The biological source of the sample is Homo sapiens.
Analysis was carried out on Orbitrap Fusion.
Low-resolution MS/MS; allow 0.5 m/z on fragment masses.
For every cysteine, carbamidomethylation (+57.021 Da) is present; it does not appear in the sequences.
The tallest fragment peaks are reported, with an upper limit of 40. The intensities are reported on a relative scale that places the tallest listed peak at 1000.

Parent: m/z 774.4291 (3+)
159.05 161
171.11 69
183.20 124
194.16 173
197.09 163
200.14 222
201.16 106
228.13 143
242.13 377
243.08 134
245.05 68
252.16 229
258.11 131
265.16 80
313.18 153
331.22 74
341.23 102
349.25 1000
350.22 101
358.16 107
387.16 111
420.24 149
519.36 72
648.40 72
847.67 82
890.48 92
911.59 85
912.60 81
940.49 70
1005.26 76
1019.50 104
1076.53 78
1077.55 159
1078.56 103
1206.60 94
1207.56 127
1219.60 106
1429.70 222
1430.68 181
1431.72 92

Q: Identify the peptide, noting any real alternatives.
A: AAVAWEAGK[Label:13C(6)15N(2)]PLSIEEIEVAPPK[Label:13C(6)15N(2)] (confidence 0.99)

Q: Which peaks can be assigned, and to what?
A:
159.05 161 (W immonium)
171.11 69 (?)
183.20 124 (?)
194.16 173 (?)
197.09 163 (?)
200.14 222 (?)
201.16 106 (?)
228.13 143 (?)
242.13 377 (b_3)
243.08 134 (?)
245.05 68 (?)
252.16 229 (y_2)
258.11 131 (?)
265.16 80 (?)
313.18 153 (b_4)
331.22 74 (y_3-H2O)
341.23 102 (?)
349.25 1000 (y_3)
350.22 101 (y_3 isotope)
358.16 107 (?)
387.16 111 (?)
420.24 149 (y_4)
519.36 72 (y_5)
648.40 72 (y_6)
847.67 82 (y_16 2+)
890.48 92 (y_8)
911.59 85 (?)
912.60 81 (?)
940.49 70 (?)
1005.26 76 (y_18 2+)
1019.50 104 (y_9)
1076.53 78 (?)
1077.55 159 (?)
1078.56 103 (?)
1206.60 94 (?)
1207.56 127 (?)
1219.60 106 (y_11)
1429.70 222 (y_13)
1430.68 181 (y_13 isotope)
1431.72 92 (?)